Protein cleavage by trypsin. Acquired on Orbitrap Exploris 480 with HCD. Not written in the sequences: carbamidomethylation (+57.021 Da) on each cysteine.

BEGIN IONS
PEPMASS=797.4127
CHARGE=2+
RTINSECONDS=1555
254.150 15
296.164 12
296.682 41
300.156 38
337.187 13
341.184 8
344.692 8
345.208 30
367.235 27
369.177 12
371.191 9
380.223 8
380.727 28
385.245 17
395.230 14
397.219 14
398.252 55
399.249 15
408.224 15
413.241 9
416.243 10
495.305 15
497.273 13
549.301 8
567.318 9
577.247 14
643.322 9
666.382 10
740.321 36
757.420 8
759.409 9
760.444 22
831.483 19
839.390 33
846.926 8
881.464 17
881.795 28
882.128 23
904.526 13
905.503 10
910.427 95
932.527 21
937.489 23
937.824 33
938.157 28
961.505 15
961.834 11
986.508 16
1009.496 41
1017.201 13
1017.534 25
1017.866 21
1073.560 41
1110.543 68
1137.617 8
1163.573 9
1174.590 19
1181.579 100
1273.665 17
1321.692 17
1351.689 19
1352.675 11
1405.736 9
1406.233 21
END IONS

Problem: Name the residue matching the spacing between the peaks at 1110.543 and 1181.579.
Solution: Observed difference: 71.036. Matching residue: alanine (A). Residue mass: 71.037.

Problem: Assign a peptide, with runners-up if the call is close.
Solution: ELGIATVAVYSEADR
How sure: almost certain

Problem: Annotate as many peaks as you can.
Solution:
740.32: y6
839.39: y7
910.43: y8
1009.50: y9
1110.54: y10
1181.58: y11
1351.69: y13
300.16: b3
413.24: b4
1163.57: y11-H2O
395.23: b4-H2O
567.32: b6-H2O
666.38: b7-H2O
385.25: a4

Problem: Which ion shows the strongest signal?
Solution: m/z 1181.579, ion y11, the last 11 residues (ATVAVYSEADR), charge 1+.

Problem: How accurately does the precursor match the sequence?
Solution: theoretical_mz=797.4096; error=+3.9 ppm.

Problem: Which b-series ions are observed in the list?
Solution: b3 and b4.